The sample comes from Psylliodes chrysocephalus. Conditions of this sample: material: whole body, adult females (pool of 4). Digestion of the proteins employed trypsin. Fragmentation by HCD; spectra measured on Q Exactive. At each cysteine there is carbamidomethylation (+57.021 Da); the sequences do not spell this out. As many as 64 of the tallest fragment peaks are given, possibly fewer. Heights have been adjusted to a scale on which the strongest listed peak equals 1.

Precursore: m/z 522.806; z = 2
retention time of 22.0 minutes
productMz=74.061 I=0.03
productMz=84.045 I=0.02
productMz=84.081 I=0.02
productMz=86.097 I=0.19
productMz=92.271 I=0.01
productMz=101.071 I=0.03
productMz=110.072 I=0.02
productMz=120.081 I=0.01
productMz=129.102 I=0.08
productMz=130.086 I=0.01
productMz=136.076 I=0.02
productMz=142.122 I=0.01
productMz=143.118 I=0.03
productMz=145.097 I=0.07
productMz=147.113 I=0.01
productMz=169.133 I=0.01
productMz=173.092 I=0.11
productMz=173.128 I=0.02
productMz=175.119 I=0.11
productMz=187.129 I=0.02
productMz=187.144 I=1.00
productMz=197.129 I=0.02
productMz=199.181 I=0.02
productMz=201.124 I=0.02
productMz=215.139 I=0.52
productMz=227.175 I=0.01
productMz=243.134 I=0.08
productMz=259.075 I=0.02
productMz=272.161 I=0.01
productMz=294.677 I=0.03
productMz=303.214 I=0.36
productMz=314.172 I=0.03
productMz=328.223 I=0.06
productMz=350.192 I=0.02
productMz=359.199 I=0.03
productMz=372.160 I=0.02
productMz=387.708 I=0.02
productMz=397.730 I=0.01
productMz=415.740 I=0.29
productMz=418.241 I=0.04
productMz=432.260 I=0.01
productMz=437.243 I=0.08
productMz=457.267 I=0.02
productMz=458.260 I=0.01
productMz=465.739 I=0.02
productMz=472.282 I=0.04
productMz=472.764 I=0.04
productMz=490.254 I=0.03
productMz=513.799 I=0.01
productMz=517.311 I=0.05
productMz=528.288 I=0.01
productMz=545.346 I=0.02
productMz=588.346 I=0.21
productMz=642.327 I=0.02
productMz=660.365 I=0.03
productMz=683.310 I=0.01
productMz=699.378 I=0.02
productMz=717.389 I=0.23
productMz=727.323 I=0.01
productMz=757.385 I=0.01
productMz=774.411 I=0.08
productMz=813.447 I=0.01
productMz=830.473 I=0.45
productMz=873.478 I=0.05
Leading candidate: TILEAVDKR
Probability correct: 0.99
Chemical formula: C45H81N13O15
Theoretical neutral mass: 1043.5975 Da
Bonds covered: 8 of 8
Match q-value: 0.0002
Protein's organism: Psylliodes chrysocephalus
Observed mass: 1043.597 Da
Residues whose order the peaks leave open: none
Ions assigned:
* 175.119 = y1
* 303.214 = y2
* 418.241 = y3
* 517.311 = y4
* 588.346 = y5
* 294.677 = y5²⁺
* 717.389 = y6
* 359.199 = y6²⁺
* 830.473 = y7
* 415.740 = y7²⁺
* 472.282 = y8²⁺
* 215.139 = b2
* 328.223 = b3
* 457.267 = b4
* 699.378 = y6-H2O
* 350.192 = y6-H2O²⁺
* 813.447 = y7-NH3
* 197.129 = b2-H2O
* 74.061 = a1
* 187.144 = a2
* 513.799 = precursor-H2O²⁺
* 199.181 = int. IL-CO
* 227.175 = int. IL
* 243.134 = int. LE
* 314.172 = int. LEA
* 84.045 = imm. E-H2O
* 84.081 = imm. K-NH3
* 86.097 = imm. L/I